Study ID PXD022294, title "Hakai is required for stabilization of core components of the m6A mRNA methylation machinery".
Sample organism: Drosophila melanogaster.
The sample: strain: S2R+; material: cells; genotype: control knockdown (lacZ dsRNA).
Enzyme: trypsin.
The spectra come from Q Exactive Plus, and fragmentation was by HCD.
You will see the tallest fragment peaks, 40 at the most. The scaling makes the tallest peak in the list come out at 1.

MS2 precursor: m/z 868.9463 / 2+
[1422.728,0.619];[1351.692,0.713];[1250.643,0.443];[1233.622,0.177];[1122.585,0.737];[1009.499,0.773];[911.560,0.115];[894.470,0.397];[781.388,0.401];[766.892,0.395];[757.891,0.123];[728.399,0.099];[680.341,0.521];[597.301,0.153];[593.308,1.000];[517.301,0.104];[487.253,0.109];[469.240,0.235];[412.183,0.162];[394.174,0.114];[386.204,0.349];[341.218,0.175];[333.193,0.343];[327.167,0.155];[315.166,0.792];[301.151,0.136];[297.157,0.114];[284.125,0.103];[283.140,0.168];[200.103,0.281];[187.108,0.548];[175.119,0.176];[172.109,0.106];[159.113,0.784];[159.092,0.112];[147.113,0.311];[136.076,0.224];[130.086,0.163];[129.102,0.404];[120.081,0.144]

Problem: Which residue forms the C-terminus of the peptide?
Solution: K, that is, lysine.

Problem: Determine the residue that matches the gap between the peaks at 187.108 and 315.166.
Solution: The observed gap, 128.058, agrees with the residue mass of glutamine (Q), 128.059.

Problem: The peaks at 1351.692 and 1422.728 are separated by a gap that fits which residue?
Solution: A difference of 71.036 is observed; it matches alanine (A), residue mass 71.037.

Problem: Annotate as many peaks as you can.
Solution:
  129.102 y1-18
  130.086 y1-17
  136.076 Imm-Y
  147.113 y1
  159.092 Imm-W
  159.113 a2
  172.109 int(QA-28)
  187.108 b2
  200.103 int(QA)
  283.140 int(QAT-18)
  297.157 b3-18
  301.151 int(QAT)
  315.166 b3
  333.193 y2
  386.204 b4
  469.240 b5-18
  487.253 b5
  593.308 y4
  597.301 b6-18
  680.341 y5
  728.399 b7
  766.892 y13-18^2+
  781.388 y6
  894.470 y7
  1009.499 y8
  1122.585 y9
  1233.622 y10-17
  1250.643 y10
  1351.692 y11
  1422.728 y12

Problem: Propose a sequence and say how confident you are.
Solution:
#1 SVQATQLDLTSPYWK 99%

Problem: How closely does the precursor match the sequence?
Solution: With a calculated m/z of 868.9463, the error comes to 0.0 ppm.

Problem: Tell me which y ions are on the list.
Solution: y1, y2, y4, y5, y6, y7, y8, y9, y10, y11 and y12.

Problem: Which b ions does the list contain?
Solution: b2, b3, b4, b5 and b7.